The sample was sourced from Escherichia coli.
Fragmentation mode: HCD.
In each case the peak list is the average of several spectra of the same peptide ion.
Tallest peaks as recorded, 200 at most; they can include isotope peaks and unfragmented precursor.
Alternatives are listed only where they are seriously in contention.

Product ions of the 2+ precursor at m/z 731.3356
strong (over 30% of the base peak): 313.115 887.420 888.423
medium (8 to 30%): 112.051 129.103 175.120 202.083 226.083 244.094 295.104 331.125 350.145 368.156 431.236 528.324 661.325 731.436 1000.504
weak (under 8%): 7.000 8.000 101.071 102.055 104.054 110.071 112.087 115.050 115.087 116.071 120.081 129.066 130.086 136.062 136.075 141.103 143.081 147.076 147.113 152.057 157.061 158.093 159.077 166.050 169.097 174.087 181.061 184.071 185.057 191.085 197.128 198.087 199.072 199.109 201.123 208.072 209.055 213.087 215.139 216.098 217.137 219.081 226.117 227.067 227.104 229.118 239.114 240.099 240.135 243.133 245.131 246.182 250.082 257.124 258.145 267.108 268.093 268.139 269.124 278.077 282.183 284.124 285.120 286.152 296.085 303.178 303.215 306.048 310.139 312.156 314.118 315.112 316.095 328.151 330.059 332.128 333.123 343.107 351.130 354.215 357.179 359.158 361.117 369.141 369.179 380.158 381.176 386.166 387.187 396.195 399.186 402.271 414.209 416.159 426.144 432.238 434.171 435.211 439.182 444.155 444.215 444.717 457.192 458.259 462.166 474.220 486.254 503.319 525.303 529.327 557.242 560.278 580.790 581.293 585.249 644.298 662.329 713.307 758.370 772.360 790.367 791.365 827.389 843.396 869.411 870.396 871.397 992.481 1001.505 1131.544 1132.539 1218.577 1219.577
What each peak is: 175.120 is y1 +R, 303.178 is y2 +Q, 431.236 is y3 +Q, 560.278 is y4 +E, 661.325 is y5 +T, 790.367 is y6 +E, 887.420 is y7 +P, 444.215 is y7(2+), 1000.504 is y8 +L, 1131.544 is y9 +M, 1218.577 is y10 +S, 244.094 is b2 +EN, 331.125 is b3 +S, 462.166 is b4 +M, 158.093 is y1-NH3, 286.152 is y2-NH3, 414.209 is y3-NH3, 644.298 is y5-NH3, 772.360 is y6-H2O, 869.411 is y7-H2O, 870.396 is y7-NH3, 435.211 is y7-H2O(2+), 226.083 is b2-H2O, 227.067 is b2-NH3, 313.115 is b3-H2O, 444.155 is b4-H2O, 557.242 is b5-H2O, 102.055 is a1, 216.098 is a2, 434.171 is a4, 174.087 is int. NS-CO, 184.071 is int. NS-H2O, 191.085 is int. SM-CO, 199.109 is int. PE-CO, 202.083 is int. NS, 217.137 is int. ML-CO, 219.081 is int. SM, 227.104 is int. PE, 245.131 is int. ML, 257.124 is int. QQ, 310.139 is int. PET-H2O, 315.112 is int. NSM-H2O, 328.151 is int. PET, 333.123 is int. NSM, 359.158 is int. TEQ, 368.156 is int. EQQ-H2O, 386.166 is int. EQQ, 457.192 is int. PETE, 585.249 is int. PETEQ, 713.307 is int. PETEQQ, 101.071 is imm(Q), 104.054 is imm(M), 112.087 is imm(R-NH3), 314.118 is b3-H2O isotope, 332.128 is b3 isotope, 432.238 is y3 isotope, 444.717 is y7(2+) isotope, 662.329 is y5 isotope, 791.365 is y6 isotope, 871.397 is y7-NH3 isotope, 888.423 is y7 isotope, 1001.505 is y8 isotope, 1132.539 is y9 isotope, 1219.577 is y10 isotope
Peptide call: ENSMLPETEQQR
Chance of being right: 99%
Chemical formula: C58H96N18O24S; Monoisotopic mass: 1460.6566 Da; Residues the ladder does not order: E1-N2